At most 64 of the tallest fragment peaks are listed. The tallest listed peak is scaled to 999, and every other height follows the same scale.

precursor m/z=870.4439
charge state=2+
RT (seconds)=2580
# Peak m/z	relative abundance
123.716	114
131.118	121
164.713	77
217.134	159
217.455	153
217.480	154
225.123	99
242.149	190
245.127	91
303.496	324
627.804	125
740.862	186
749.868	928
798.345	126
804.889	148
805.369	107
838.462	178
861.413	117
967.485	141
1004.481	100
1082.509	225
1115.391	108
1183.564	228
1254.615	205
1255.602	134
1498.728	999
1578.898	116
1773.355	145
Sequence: LQPFATDEHVNEALR (very likely)
Modified residues: none
Monoisotopic mass: 1738.8638 Da
Error: +5.4 ppm
Backbone bonds with an ion: 6 of 14
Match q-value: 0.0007
From protein: DNA replication licensing factor Mcm5 (Mcm5, Q9VGW6)
Precursor neutral mass: 1738.873 Da
Order not fixed by the main ion series: L1-Q2, P3-F4, H9-R15
Fragment matches:
- y7, 838.462
- y8 +E, 967.485
- y9 +D, 1082.509
- y10 +T, 1183.564
- y11 +A, 1254.615
- y11(2+), 627.804
- y13 +PF, 1498.728
- y13(2+), 749.868
- b2 +LQ, 242.149
- y13-H2O(2+), 740.862
- y14-H2O(2+), 804.889
- y14-NH3(2+), 805.369
- b2-NH3, 225.123
- int(PF-CO), 217.134
- int(PF), 245.127

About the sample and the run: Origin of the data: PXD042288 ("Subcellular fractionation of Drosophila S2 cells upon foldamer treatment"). The analysed material came from Drosophila melanogaster. Conditions of this sample: material: cultured cells; medium: Schneider's Drosophila medium; time: 48 h. Proteins were subjected to digestion with trypsin. Instrument: Q Exactive HF; fragmentation: HCD.